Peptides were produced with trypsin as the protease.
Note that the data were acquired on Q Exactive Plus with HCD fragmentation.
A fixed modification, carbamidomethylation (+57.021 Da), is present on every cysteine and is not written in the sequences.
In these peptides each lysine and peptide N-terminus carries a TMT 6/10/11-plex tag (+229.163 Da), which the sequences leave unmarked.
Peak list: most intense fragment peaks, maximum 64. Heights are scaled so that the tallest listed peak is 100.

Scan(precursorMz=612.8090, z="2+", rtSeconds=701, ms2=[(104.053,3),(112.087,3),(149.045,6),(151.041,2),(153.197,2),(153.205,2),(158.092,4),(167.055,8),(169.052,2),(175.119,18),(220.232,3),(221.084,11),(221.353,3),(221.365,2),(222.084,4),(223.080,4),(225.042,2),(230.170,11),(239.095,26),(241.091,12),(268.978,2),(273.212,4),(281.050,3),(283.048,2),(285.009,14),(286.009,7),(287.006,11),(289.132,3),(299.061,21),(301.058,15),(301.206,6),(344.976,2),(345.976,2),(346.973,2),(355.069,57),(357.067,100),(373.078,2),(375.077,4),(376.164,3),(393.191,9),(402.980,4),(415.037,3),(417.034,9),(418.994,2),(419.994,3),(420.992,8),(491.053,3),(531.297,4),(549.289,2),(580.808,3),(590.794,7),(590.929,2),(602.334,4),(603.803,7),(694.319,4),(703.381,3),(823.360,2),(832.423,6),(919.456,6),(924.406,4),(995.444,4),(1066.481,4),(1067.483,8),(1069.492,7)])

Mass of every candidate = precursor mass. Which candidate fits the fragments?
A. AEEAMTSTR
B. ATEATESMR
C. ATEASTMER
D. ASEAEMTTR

ATEATESMR, candidate B. Count of matched b and y ions: 3 for A, 11 for B, 7 for C and 3 for D.

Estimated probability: 99%
Fragment annotation:
175.119 y(1)
230.170 whole tag
393.191 y(3)
603.803 precursor-H2O 2+
301.206 b(1)
832.423 b(6)
919.456 b(7)
694.319 y(6)
158.092 y(1)-NH3
602.334 b(4)
273.212 a(1)
531.297 b(3)
924.406 y(8)
104.053 Imm-M
703.381 b(5)
112.087 Imm-R-NH3
289.132 y(2)-NH3
376.164 y(3)-NH3
823.360 y(7)